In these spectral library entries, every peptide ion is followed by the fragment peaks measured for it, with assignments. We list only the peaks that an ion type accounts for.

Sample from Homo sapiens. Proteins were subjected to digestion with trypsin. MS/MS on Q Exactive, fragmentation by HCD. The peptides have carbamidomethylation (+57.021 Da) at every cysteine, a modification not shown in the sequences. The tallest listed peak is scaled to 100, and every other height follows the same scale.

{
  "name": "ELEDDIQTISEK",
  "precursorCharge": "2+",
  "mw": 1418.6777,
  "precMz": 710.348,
  "productMz": [215.1390, 363.1874, 102.0554, 147.1126, 225.1228, 577.3196, 129.1024, 705.3779, 476.2719, 243.1336, 130.0862, 342.0925, 688.3470, 1048.5107, 360.1047, 1177.5565, 933.4833, 201.1236, 584.2203, 818.4567, 276.1543, 227.0656, 258.1451, 212.1031, 354.1656, 245.0772, 687.3582, 230.1143, 217.0817, 343.2000, 1030.4955, 199.0723, 101.0715, 473.1873, 325.1851, 242.1499, 357.1756],
  "relInt": [100, 49, 44, 30, 28, 28, 24, 20, 19, 19, 16, 16, 15, 15, 14, 14, 13, 12, 12, 12, 10, 10, 9, 9, 8, 7, 7, 3, 3, 3, 3, 3, 3, 3, 3, 3, 3],
  "assignment": ["a_2", "y_3", "a_1", "y_1", "b_2-H2O", "y_5", "y_1-H2O", "y_6", "y_4", "b_2", "y_1-NH3", "int(EDD-H2O)", "y_6-NH3", "y_9", "int(EDD)", "y_10", "y_8", "int(IS)", "b_5-H2O", "y_7", "y_2", "int(ED-H2O)", "y_2-H2O", "int(QT-H2O)", "b_3-H2O", "int(ED)", "y_6-H2O", "int(QT)", "int(SE)", "int(IQT)", "y_9-H2O", "int(SE-H2O)", "imm Q", "int(LEDD)", "int(IQT-H2O)", "int(IQ)", "int(DIQ)"]
}
Est. probability: 99%

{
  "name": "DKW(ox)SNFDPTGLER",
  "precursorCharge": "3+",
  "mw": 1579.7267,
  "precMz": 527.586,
  "productMz": [672.3713, 120.0817, 175.1201, 575.3171, 474.2706, 226.1197, 654.3604, 336.6886, 171.1138, 244.1311, 272.1048, 263.1036, 446.2059, 159.0927, 647.2817, 199.1084, 202.0832, 630.2512, 158.0936, 428.1943, 787.3967, 304.1651, 262.1203, 215.1406, 143.1187, 557.3074, 290.1147, 515.2270, 243.1355],
  "relInt": [100, 96, 52, 46, 42, 41, 35, 20, 17, 16, 13, 11, 11, 11, 10, 9, 9, 9, 9, 8, 8, 8, 5, 5, 5, 5, 4, 4, 4],
  "assignment": ["y_6", "imm F", "y_1", "y_5", "y_4", "b_2-H2O", "y_6-H2O", "y_6 2+", "int(GL)", "b_2", "int(W(ox)S-H2O)", "int(FD)", "b_3", "imm W", "b_5", "int(PT)", "int(SN)", "b_5-NH3", "y_1-NH3", "b_3-H2O", "y_7", "y_2", "int(NF)", "int(LE-CO)", "int(GL-CO)", "y_5-H2O", "int(W(ox)S)", "b_4-H2O", "int(LE)"]
}
Est. probability: 90%